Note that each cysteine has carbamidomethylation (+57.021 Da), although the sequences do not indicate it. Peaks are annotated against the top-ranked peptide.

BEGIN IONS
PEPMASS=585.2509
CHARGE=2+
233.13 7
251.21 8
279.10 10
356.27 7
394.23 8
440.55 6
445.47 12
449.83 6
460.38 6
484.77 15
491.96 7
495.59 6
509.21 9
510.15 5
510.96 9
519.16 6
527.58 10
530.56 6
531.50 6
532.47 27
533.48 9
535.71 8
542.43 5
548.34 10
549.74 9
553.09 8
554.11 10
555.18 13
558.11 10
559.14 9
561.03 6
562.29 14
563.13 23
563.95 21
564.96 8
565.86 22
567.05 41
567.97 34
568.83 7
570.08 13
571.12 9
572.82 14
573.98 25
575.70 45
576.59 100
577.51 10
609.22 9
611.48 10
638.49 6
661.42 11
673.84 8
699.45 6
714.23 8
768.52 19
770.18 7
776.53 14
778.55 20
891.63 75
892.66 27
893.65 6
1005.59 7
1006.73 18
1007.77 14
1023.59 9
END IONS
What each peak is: 445.47 -> y5+, 532.47 -> y6+, 661.42 -> y7+, 776.53 -> y8+, 891.63 -> y9+, 1006.73 -> y10+, 279.10 -> b2+, 394.23 -> b3+, 509.21 -> b4+, 638.49 -> b5+, 1023.59 -> b10+, 1005.59 -> b10-H2O+, 251.21 -> a2+, 576.59 -> prec-H2O++, 533.48 -> y6+ 13C, 892.66 -> y9+ 13C, 1007.77 -> y10+ 13C
Ranking:
  YDDDESGGAIK [0.99]
Chemical formula: C48H72N12O22 | Theoretical neutral mass: 1168.4884 Da | Precursor error: -1.0 ppm | Share of listed intensity explained: 39% | Protein: DNA-directed RNA polymerases I, II, and III subunit RPABC3 (SELMODRAFT_104121, D8RXW5) | Position in protein: 100-110 | Taxon: Selaginella moellendorffii | Neutral mass: 1168.487 Da | Residues whose order the peaks leave open: G7-I10

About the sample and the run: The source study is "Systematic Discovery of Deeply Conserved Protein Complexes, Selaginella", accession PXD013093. The biological material was derived from Selaginella moellendorffii. Sample details: run type: fraction series; material: green tissue; extract: native protein extract, size exclusion chromatography; fraction: SEC fraction 30. Digestion enzyme: trypsin. Mass spectrometer: Orbitrap Fusion Lumos. Fragment tolerance: 0.5 m/z.